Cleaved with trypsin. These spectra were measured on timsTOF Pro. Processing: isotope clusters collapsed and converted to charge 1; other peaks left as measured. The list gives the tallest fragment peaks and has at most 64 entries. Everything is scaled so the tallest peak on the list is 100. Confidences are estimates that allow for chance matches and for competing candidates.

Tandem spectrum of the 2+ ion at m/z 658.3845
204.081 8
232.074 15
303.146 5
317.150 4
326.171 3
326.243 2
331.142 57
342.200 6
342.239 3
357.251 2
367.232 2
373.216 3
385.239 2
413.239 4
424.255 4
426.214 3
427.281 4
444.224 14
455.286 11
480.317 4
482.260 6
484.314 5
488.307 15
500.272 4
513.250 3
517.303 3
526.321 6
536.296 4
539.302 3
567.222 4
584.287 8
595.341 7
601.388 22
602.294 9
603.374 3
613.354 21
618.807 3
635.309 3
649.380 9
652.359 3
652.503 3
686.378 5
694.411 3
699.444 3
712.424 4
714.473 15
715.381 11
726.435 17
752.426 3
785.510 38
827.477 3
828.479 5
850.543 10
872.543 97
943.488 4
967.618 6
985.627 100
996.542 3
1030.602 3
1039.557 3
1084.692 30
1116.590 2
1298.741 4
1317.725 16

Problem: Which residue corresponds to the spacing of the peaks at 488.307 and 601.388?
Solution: The gap comes to 113.081. The residue that fits is leucine or isoleucine (L/I), residue mass 113.084.

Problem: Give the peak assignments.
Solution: 204.081 a2, 232.074 b2, 303.146 a3, 331.142 b3, 342.200 int(ILD), 413.239 int(AILD), 426.214 b4-H2O, 444.224 b4, 455.286 int(ILDL), 484.314 y9-H2O++, 488.307 y4, 513.250 b5-H2O, 584.287 b6-H2O, 601.388 y5, 602.294 b6, 649.380 p-H2O++, 714.473 y6, 715.381 b7, 785.510 y7, 872.543 y8, 943.488 b9, 967.618 y9-H2O, 985.627 y9, 1084.692 y10

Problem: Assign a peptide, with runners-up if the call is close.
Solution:
1. C[Carbamidomethyl]AVLSAILDLIK | 99%

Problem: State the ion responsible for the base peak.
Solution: m/z 985.627 = y9; the last 9 residues (LSAILDLIK), charge 1+.

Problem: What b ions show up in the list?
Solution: b2, b3, b4, b6, b7 and b9.

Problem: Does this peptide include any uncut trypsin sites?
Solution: None were missed.

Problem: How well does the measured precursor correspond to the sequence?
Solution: We calculate m/z 658.3863, so the error is -2.8 ppm.